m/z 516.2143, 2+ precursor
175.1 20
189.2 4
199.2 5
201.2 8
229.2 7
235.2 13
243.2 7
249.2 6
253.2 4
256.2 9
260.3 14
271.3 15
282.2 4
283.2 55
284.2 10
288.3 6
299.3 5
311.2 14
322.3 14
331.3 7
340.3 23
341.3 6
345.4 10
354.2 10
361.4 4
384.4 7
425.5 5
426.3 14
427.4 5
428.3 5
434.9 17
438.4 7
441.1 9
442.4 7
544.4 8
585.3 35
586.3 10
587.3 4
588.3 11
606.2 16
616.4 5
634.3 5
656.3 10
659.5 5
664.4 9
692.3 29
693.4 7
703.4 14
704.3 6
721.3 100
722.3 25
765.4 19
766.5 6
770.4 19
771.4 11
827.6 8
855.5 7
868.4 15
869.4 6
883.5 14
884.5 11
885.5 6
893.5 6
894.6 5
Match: YFDEHPHS (firm, 98%)
Molecular formula: C47H58N12O15 | Calculated monoisotopic mass: 1030.4145 Da | Mass error: -0.4 ppm | Share of listed intensity explained: 50% | Cleavages seen: 5 of 7 | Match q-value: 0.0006 | Source protein: Riboflavin biosynthesis protein (B9G79_11305, A0A1Z3N9L5) | Species: Bdellovibrio bacteriovorus
Fragment annotation: 243.2 = y2 | 283.2 = a2 | 311.2 = b2 | 322.3 = y3-H2O | 340.3 = y3 | 361.4 = y6²⁺ | 426.3 = b3 | 427.4 = b3 13C | 434.9 = y7²⁺ | 588.3 = y5-H2O | 606.2 = y5 | 664.4 = a5 | 692.3 = b5 | 693.4 = b5 13C | 703.4 = y6-H2O | 704.3 = y6-H2O 13C | 721.3 = y6 | 722.3 = y6 13C | 868.4 = y7 | 869.4 = y7 13C

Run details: Sample details: organism: Bdellovibrio bacteriovorus; material: cells; extract: sucrose gradient top fraction (soluble cytosolic proteins); method: LTQ Orbitrap Velos, CID, 120 min stepped gradient. The protein sample was treated with trypsin for digestion. Dissociation method: CID. Fragment m/z values are accurate only to about 0.5.